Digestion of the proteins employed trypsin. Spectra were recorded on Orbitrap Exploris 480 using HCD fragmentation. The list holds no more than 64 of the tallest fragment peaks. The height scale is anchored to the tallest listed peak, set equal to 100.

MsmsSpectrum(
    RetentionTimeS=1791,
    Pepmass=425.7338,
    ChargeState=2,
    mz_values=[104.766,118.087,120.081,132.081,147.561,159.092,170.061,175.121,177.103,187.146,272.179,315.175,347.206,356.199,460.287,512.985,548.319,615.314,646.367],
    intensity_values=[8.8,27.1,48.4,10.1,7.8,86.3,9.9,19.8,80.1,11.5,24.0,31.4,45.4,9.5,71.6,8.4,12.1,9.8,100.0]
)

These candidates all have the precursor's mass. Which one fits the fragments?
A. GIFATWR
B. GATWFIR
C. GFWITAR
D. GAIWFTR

Best fit: C

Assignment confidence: highly likely, 95%
Explained peaks: 175.121 [y1] | 347.206 [y3] | 460.287 [y4] | 646.367 [y5] | 315.175 [y5-17^2+] | 177.103 [a2] | 120.081 [immonium F] | 159.092 [immonium W]